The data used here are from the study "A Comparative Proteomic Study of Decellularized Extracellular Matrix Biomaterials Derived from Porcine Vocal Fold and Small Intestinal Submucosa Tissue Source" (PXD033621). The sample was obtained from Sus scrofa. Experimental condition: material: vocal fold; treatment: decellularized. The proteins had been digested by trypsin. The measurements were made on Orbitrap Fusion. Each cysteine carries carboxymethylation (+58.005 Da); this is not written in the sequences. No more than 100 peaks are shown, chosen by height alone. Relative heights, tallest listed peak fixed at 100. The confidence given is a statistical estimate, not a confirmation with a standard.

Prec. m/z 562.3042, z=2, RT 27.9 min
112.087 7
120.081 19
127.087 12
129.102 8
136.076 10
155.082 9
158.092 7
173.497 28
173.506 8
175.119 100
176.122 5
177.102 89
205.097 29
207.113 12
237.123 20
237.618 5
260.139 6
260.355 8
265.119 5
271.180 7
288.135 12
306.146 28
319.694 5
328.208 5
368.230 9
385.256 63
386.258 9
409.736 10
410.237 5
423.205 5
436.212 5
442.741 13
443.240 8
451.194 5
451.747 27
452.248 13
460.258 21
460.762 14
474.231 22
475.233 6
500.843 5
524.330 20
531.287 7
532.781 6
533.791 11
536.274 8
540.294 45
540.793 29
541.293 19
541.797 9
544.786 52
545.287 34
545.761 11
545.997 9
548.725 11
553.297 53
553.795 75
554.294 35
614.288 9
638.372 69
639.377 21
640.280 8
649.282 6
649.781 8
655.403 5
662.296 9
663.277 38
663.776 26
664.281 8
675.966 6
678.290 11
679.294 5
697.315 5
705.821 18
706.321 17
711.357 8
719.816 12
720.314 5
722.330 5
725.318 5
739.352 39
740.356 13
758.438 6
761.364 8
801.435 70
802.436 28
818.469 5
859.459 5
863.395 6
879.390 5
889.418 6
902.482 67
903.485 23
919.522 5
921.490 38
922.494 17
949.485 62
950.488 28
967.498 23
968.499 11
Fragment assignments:
y1 +R 175.119
y3 +PL 385.256
y4(2+) +R 271.180
y5 +N 655.403
y5(2+) 328.208
y6 +Y 818.469
y6(2+) 409.736
y7 +T 919.522
y7(2+) 460.258
y8(2+) +F 533.791
b2 +GF 205.097
b3 +T 306.146
b6 +YNR 739.352
b8 +PL 949.485
y1-NH3 158.092
y3-NH3 368.230
y4-NH3 524.330
y5-NH3 638.372
y5-NH3(2+) 319.694
y6-NH3 801.435
y7-NH3 902.482
y7-NH3(2+) 451.747
b3-H2O 288.135
b4-H2O 451.194
b6-NH3 722.330
a2 177.102
a6 711.357
a8 921.490
p-H2O(2+) 553.297
p-NH3(2+) 553.795
int TY-CO 237.123
int TY 265.119
Imm-R-NH3 112.087
Imm-F 120.081
Imm-Y 136.076
y1 isotope 176.122
y3 isotope 386.258
y6(2+) isotope 410.237
y7-NH3(2+) isotope 452.248
y7(2+) isotope 460.762
p-NH3(2+) isotope 554.294
y5-NH3 isotope 639.377
b6 isotope 740.356
y6-NH3 isotope 802.436
y7-NH3 isotope 903.485
a8 isotope 922.494
b8 isotope 950.488
Potential peptides:
#1 GFTYNRPLR (very high, 99%)
Formula: C51H78N16O13
Calculated mass: 1122.5934 Da
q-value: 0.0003
Neutral mass: 1122.594 Da